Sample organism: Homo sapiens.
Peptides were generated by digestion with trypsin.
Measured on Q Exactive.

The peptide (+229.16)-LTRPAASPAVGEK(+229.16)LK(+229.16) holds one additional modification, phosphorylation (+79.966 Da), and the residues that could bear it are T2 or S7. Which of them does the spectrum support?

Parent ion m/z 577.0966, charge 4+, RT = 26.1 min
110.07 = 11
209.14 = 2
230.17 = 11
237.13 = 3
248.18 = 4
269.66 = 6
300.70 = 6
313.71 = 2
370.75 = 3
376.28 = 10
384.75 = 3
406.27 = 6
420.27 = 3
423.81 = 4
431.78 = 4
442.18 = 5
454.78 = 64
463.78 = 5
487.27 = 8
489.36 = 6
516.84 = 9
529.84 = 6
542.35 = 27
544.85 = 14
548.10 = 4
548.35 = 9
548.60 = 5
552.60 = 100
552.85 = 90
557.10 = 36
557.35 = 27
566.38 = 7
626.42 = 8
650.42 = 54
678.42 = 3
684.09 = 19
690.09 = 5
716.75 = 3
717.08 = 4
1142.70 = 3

Putting the modification on S7 matches b3++ at 300.70, b5++ at 384.75 and b6++ at 420.27; putting it on T2 does not. The modification is located at S7, i.e. (+229.16)-LTRPAAS(+79.97)PAVGEK(+229.16)LK(+229.16).

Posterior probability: 99%
Assignments:
tag ion	230.17
b3++	300.70
y1	376.28
b5++	384.75
b6++	420.27
y3++	423.81
b7-H3PO4++	454.78
y2	489.36
y5++	516.84
precursor-H3PO4++++	552.60
precursor-H3PO4++++ 13C	552.85
y6++	566.38
y8++	650.42